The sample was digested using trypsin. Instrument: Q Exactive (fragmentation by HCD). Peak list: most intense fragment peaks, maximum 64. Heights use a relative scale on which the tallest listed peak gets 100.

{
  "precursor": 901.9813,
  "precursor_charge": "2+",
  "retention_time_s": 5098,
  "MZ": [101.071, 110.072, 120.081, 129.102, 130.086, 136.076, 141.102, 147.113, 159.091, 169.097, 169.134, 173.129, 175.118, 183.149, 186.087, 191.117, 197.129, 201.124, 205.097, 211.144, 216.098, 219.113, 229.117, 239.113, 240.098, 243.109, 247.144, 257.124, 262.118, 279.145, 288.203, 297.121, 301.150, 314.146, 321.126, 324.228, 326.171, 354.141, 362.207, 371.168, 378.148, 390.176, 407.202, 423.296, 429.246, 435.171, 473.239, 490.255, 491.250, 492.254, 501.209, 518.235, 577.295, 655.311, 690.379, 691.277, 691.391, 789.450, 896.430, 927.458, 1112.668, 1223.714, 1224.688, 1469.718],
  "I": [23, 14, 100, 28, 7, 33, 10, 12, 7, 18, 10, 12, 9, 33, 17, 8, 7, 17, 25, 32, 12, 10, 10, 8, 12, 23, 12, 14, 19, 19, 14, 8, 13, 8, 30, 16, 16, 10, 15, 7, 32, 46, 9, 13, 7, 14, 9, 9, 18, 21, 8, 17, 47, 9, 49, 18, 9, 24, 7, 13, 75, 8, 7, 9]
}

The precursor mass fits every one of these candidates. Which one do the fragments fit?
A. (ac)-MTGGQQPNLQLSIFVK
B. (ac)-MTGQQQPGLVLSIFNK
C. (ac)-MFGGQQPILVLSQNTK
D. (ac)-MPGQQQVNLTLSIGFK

Candidate C, (ac)-MFGGQQPILVLSQNTK. b and y ions matched: 1 for A, 1 for B, 11 for C and 1 for D.

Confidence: 99%
Ions assigned:
  120.081 imm(F)
  1112.668 y10
  690.379 y6
  577.295 y5
  390.176 int FGGQ
  378.148 b3
  321.126 b2
  129.102 y1-H2O
  789.450 y7
  101.071 imm(Q)
  243.109 int GGQ
  262.118 int FGG
  691.277 b6
  324.228 int PIL
  362.207 y3
  435.171 b4
  423.296 int PILV
  147.113 y1
  473.239 y4-NH3
  490.255 y4
  1223.714 y11-NH3
  314.146 int GQQ
  371.168 int GGQQ
  130.086 y1-NH3